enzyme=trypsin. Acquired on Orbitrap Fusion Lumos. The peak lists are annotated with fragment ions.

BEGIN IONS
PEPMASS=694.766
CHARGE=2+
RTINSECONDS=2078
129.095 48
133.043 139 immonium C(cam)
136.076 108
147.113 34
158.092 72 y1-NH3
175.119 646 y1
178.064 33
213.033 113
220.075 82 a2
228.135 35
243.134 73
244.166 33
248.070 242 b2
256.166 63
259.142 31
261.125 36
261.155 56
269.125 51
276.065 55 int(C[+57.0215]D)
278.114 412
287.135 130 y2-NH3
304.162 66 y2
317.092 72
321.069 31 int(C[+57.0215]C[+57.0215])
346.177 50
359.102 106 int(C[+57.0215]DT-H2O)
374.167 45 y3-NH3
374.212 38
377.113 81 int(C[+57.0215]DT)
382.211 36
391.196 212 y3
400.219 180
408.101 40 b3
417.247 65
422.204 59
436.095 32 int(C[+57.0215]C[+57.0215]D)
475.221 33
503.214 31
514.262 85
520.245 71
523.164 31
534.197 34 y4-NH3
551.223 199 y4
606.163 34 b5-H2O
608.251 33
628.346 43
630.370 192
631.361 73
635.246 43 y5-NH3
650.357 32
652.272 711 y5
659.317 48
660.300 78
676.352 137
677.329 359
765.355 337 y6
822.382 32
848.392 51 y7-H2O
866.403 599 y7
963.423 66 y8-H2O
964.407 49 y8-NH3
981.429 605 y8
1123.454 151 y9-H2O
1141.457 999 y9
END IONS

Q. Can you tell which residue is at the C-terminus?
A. Arginine, i.e. R.

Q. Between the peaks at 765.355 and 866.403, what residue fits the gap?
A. Spacing 101.048 -> threonine (T), residue mass 101.048.

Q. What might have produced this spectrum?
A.
#1 SC[+57.0215]C[+57.0215]DTITC[+57.0215]SER (99%)

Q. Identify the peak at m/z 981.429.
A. m/z 981.429 is labelled y8, which refers to the last 8 residues (DTITCSER), charge 1+.

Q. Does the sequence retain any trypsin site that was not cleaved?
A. Missed sites: 0.

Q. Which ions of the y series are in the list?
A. y1, y2, y3, y4, y5, y6, y7, y8 and y9.